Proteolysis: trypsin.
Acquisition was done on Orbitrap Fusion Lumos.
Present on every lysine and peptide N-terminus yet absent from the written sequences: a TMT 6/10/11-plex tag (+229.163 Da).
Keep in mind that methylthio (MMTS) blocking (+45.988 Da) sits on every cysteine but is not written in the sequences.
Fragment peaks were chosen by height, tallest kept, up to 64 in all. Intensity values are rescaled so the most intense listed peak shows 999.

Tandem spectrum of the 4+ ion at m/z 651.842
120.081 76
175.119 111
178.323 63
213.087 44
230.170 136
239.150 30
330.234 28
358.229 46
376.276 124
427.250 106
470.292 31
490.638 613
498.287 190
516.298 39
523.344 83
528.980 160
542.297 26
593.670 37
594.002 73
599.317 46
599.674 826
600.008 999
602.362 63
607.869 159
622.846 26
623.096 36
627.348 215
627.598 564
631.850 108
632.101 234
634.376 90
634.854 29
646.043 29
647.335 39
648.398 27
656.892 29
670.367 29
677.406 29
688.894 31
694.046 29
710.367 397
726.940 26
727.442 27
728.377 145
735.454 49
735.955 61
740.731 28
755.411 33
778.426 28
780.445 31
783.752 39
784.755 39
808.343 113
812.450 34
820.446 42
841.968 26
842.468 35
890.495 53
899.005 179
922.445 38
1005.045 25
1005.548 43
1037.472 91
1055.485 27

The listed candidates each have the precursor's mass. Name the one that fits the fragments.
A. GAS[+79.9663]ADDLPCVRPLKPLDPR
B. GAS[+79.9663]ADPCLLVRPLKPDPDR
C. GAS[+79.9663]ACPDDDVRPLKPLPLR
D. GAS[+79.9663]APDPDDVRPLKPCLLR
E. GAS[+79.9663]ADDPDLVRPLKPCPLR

GAS[+79.9663]APDPDDVRPLKPCLLR, choice D.

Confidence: high, 99%
Assigned peaks: 175.119 = y1 +R; 647.335 = y5; 607.869 = y8++ +PLK; 735.454 = y10++ +VR; 490.638 = y10+++; 528.980 = y11+++ +D; 899.005 = y13++ +PD; 599.674 = y13+++; 1005.045 = y15++ +PD; 670.367 = y15+++; 694.046 = y16+++ +A; 358.229 = b2 +GA; 808.343 = b6; 677.406 = y9-NH3++; 726.940 = y10-NH3++; 841.968 = y12-NH3++; 890.495 = y13-NH3++; 427.250 = b3-H3PO4; 498.287 = b4-H3PO4; 710.367 = b6-H3PO4; 922.445 = b8-H3PO4; 1037.472 = b9-H3PO4; 330.234 = a2; 627.348 = prec-H3PO4++++; 213.087 = internal-PD; 230.170 = intact tag; 600.008 = y13+++ iso1; 627.598 = prec-H3PO4++++ iso1; 727.442 = y10-NH3++ iso1; 735.955 = y10++ iso1; 842.468 = y12-NH3++ iso1; 1005.548 = y15++ iso1